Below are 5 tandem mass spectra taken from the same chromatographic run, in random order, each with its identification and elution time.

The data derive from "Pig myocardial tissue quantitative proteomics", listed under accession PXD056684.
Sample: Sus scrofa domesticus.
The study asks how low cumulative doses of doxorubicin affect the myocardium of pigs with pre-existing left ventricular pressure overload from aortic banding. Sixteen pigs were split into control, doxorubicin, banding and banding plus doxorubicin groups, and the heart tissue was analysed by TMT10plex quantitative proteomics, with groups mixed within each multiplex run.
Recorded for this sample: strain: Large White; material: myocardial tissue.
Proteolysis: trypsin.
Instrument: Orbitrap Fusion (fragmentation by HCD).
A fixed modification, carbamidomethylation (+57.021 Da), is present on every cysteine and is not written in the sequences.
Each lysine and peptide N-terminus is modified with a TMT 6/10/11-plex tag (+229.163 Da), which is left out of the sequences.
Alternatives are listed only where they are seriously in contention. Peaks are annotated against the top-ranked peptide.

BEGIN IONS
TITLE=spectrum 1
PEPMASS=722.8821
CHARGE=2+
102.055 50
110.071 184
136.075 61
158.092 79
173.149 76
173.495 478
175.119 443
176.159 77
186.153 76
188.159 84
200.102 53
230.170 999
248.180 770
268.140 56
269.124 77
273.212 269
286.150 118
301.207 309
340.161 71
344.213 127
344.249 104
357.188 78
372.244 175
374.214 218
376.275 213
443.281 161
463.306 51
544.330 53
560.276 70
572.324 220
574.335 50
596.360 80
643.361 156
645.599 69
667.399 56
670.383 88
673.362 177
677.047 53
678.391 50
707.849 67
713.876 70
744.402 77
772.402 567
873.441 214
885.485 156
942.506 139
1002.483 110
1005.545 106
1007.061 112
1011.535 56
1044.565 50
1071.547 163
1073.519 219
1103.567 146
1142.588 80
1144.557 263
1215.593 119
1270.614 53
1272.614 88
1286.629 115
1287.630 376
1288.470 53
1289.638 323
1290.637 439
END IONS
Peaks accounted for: 102.06 immonium E | 158.09 y1-NH3 | 175.12 y1 | 200.10 int AQ | 230.17 intact tag | 273.21 a1 | 286.15 y2-NH3 | 301.21 b1 | 344.25 a2 | 357.19 y3-NH3 | 372.24 b2 | 374.21 y3 | 443.28 b3 | 544.33 a4 | 560.28 y5 | 572.32 b4 | 643.36 b5 | 673.36 y6 | 713.88 p-H2O^2 | 772.40 b6 | 873.44 y8 | 885.49 b7 | 942.51 b8 | 1002.48 y9 | 1071.55 b9 | 1073.52 y10 | 1142.59 b10 | 1144.56 y11
Rank 1: AAAEAELGEAQR
Certainty: 99%
Alternative assignments: none in contention
RT: 34.9 min

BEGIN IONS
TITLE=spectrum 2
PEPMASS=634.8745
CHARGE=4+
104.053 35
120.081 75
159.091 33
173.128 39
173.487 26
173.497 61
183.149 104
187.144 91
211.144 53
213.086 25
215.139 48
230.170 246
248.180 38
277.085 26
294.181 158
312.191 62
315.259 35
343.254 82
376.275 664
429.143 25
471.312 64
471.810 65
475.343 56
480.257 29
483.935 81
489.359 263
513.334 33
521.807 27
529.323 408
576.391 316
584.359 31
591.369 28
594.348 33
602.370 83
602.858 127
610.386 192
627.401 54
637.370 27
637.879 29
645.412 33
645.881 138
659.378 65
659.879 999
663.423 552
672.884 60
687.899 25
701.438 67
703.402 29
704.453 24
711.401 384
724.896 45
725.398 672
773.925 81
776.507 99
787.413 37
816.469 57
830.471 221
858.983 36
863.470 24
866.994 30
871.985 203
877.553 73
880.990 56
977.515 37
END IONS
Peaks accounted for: 104.05 immonium M | 120.08 immonium F | 183.15 int PL-CO | 187.14 int LT-CO | 211.14 int PL | 215.14 int LT | 230.17 intact tag | 294.18 int PLT-H2O | 312.19 int PLT | 315.26 a1 | 343.25 b1 | 376.28 y1 | 471.31 b2 | 471.81 b5^2 | 489.36 y2 | 529.32 b6^2 | 576.39 y3 | 594.35 b7-NH3^2 | 602.86 b7^2 | 645.41 y4-H2O | 659.88 b8^2 | 663.42 y4 | 725.40 b9^2 | 773.93 b10^2 | 776.51 y5 | 830.47 b11^2 | 871.99 b12-H2O^2 | 877.55 y6 | 880.99 b12^2
Rank 1: LQGGKDFNMPLTISSLK
Certainty: 99%
Alternative assignments: none in contention
RT: 174.1 min

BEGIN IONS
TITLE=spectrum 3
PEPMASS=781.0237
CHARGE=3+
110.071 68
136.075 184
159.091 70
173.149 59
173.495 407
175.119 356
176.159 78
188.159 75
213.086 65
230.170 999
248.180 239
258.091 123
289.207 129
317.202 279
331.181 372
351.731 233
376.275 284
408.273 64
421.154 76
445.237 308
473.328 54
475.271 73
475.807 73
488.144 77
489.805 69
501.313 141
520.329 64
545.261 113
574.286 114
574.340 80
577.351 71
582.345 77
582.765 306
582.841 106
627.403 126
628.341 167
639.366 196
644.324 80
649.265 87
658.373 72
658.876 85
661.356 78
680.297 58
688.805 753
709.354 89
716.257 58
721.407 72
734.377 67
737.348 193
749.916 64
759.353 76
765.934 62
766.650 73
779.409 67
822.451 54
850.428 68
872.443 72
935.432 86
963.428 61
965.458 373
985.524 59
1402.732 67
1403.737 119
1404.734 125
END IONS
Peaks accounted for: 136.08 immonium Y | 175.12 y1 | 213.09 int DP | 230.17 intact tag | 258.09 int PC | 289.21 a1 | 317.20 b1 | 331.18 y5^2 | 421.15 int PCY | 445.24 y7^2 | 488.14 int DPDC | 545.26 y4-NH3 | 574.29 b3 | 582.77 y9^2 | 644.32 y5-NH3 | 649.27 int PCYID | 661.36 y5 | 680.30 y11-NH3^2 | 688.81 y11^2 | 709.35 a4 | 716.26 int PDCDLD | 737.35 b4 | 759.35 y6-NH3 | 850.43 b5 | 872.44 y7-NH3 | 965.46 b6
Rank 1: SPCYIDPDCDLDVACRR
Certainty: 99%
Alternative assignments: none in contention
RT: 86.8 min

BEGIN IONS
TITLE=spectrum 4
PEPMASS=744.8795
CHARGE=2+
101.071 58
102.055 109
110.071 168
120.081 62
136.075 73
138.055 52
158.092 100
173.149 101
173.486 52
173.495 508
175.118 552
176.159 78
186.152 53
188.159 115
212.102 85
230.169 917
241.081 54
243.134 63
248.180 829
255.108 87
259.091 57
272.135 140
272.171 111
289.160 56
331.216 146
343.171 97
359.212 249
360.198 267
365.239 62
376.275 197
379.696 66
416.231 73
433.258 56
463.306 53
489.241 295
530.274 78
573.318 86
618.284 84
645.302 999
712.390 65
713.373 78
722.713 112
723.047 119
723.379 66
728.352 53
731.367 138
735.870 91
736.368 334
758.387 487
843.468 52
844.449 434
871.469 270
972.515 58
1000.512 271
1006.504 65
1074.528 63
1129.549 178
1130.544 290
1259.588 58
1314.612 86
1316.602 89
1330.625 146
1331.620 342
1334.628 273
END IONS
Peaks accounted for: 102.06 immonium E | 158.09 y1-NH3 | 175.12 y1 | 230.17 intact tag | 241.08 int EE-H2O | 243.13 int LE | 259.09 int EE | 272.14 y2-NH3 | 289.16 y2 | 331.22 a1 | 343.17 y3-NH3 | 359.21 b1 | 360.20 y3 | 416.23 b2 | 489.24 y4 | 530.27 b3 | 618.28 y5 | 645.30 b4 | 731.37 y6 | 735.87 p-H2O^2 | 736.37 p-NH3^2 | 758.39 b5 | 844.45 y7 | 871.47 b6 | 972.52 a7 | 1000.51 b7 | 1129.55 b8 | 1130.54 y10
Rank 1: EGNDILEEANR
Certainty: 99%
Alternative assignments: none in contention
RT: 54.9 min

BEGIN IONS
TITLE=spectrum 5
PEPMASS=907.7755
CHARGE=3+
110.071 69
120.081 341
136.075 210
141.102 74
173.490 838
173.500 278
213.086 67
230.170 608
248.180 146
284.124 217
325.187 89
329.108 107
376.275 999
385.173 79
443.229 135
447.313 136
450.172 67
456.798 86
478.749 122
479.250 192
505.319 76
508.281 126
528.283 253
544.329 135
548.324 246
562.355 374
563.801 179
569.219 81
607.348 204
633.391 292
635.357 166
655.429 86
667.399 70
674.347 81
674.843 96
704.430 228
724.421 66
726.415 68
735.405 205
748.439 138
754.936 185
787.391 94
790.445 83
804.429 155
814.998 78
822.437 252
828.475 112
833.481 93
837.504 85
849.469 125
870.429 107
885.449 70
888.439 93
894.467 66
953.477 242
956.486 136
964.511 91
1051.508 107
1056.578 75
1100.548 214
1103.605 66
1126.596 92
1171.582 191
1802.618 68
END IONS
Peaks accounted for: 120.08 immonium F | 230.17 intact tag | 284.12 int PAD | 376.28 y1 | 385.17 int PADT | 508.28 b2 | 562.36 y2 | 607.35 b3 | 633.39 y3 | 704.43 y4 | 735.41 b4 | 804.43 b5-H2O | 822.44 b5 | 953.48 b6 | 964.51 y6 | 1100.55 b7 | 1171.58 b8
Rank 1: FMVQSMFAPADTSDMEAAWK
Certainty: 99%
Alternative assignments: none in contention
Likely also present: SINPDEAVAYGAAVQAAILSGDK, charge 3, m/z 906.83; its peaks: 544.33 b3 | 548.32 y3 | 635.36 y4 | 748.44 y5 | 885.45 b6 | 956.49 b7 | 1126.60 b9
RT: 261.8 min